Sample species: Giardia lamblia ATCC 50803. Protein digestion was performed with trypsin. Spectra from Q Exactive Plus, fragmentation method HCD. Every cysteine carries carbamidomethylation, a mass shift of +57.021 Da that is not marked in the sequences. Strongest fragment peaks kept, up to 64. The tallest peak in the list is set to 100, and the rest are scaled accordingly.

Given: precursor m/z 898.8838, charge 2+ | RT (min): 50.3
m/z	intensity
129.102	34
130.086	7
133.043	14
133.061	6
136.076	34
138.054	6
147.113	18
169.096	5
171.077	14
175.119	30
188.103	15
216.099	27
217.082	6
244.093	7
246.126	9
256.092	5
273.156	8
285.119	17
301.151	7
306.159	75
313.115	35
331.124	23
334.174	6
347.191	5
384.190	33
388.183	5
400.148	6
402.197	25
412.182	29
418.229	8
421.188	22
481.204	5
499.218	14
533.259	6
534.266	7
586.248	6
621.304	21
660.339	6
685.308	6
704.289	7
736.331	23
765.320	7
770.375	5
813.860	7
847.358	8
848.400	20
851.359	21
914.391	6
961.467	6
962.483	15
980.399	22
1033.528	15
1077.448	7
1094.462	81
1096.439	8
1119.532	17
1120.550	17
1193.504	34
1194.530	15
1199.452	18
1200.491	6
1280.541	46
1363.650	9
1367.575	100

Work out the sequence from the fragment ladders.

The neutral mass is 1795.753 Da for the 2+ precursor at m/z 898.8838.

y ladder (C-terminus first), start = water + proton (19.018):
y1 175.119: +156.101 = R
y2 306.159: +131.040 = M
y3 421.188: +115.029 = D
y4 534.266: +113.078 = L/I
y5 621.304: +87.038 = S
y6 736.331: +115.027 = possibly D
y7 851.359: +115.028 = D
y8 980.399: +129.040 = E
y10 1193.504: +213.105 = a gap that fits G + R, or N + V (order open)
y11 1280.541: +87.037 = S
y12 1367.575: +87.034 = S
Spacing between the final y ion and MH+: 429.19 = a gap, not read here

b ions read from the N-terminal end; the starting point is a proton (1.007):
b2 217.082: +216.075 = a gap that fits D + T, or E + S (order open)
b? 331.124: +114.042 = possibly N, or G + G

b 331.124 plus y 1367.575 differs from the neutral mass plus two protons by 99.07 = V

Together the steps give [216.075 Da][114.042 Da]VSS[213.105 Da]ED[115.027 Da]SLDMR, with each open stretch written as its mass. Read L as L or I.

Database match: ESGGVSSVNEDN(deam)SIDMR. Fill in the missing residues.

The gap of 216.075 is ES, calculated 216.075.
The gap of 114.042 is GG, calculated 114.043.
The gap of 213.105 is VN, calculated 213.111.
The gap of 115.027 is N(deam), calculated 115.027.
The whole peptide comes to 1795.753 Da, against 1795.753 measured.

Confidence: high
Peak labels:
1367.58: y12
306.16: y2
1280.54: y11
313.12: b4-H2O
1193.50: y10
175.12: y1
412.18: b5-H2O
216.10: internal NE-CO
736.33: y6
331.12: b4
980.40: y8
421.19: y3
851.36: y7
621.30: y5
499.22: b6-H2O
534.27: y4
244.09: internal NE
301.15: internal SVN
217.08: b2
586.25: b7-H2O
685.31: b8-H2O
388.18: internal SSVN
256.09: b3-H2O